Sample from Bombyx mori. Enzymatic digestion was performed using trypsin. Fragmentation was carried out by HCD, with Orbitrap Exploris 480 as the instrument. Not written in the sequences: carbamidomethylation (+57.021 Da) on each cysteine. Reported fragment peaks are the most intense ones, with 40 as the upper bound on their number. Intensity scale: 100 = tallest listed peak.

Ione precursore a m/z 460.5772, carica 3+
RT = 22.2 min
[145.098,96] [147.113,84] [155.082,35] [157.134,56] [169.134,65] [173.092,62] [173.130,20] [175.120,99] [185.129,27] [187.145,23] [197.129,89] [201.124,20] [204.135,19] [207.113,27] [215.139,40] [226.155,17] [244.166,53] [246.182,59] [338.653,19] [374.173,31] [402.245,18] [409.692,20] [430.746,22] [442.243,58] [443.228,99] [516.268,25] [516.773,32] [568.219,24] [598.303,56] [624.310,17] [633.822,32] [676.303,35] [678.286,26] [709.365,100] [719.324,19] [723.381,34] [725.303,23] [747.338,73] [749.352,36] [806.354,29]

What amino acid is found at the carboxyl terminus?
Lysine, written K.

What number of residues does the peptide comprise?
13 residues long.

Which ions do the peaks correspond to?
147.113 [y1] | 244.166 [y2] | 430.746 [y8(2+)] | 516.773 [y10(2+)] | 598.303 [y11(2+)] | 633.822 [y12(2+)] | 185.129 [b2] | 226.155 [y2-H2O] | 516.268 [b10-H2O(2+)] | 157.134 [a2]

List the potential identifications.
LAYGDGKDKTSPK (confident, 99%)

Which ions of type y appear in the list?
y1, y2, y8, y10, y11 and y12.

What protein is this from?
30K protein 3 (H9B436), residues 130 to 142 (not unique: other genes encoding it, 1).

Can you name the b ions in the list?
b2.